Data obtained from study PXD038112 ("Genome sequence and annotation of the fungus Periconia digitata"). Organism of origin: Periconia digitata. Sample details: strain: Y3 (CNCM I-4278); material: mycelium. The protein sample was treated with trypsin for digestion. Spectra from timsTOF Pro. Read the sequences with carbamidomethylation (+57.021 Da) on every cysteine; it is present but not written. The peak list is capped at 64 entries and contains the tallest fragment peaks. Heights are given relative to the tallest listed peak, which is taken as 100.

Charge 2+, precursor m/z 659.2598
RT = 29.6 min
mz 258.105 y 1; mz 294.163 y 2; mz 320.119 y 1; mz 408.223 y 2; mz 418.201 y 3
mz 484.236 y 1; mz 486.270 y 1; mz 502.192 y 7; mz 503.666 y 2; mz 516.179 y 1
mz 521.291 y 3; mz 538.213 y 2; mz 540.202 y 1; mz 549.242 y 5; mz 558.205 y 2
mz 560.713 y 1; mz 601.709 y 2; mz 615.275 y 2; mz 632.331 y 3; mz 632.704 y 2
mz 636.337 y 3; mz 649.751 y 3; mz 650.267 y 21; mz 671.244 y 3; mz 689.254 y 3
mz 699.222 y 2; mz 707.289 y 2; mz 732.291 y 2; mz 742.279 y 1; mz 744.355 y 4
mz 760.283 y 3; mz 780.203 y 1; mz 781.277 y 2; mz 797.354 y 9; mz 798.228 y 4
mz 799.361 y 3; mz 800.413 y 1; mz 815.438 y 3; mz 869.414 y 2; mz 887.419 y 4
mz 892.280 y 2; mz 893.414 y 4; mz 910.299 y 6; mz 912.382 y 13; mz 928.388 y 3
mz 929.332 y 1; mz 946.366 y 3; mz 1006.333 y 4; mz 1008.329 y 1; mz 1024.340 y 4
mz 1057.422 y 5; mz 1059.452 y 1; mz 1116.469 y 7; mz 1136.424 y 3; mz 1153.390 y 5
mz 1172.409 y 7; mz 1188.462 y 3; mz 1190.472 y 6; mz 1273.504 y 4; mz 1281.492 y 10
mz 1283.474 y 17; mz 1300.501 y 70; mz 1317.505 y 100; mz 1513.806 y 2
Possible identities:
1. ENQWADLNFK with an iron(III) ion in place of three protons (+52.911 Da) (unlocalised) (0.40)
Precursor neutral mass: 1316.505 Da
Explained peaks: y3 +NFK at 408.223; y5 +D[Cation:Fe]L at 689.254; y6 +A at 760.283; y7 +W at 946.366; y9 +NQ at 1188.462; b7 at 910.299; b8 +N at 1024.340; y5-H2O at 671.244; y6-H2O at 742.279; y7-NH3 at 929.332; b7-H2O at 892.280; b8-H2O at 1006.333; b9-H2O at 1153.390; prec at 1317.505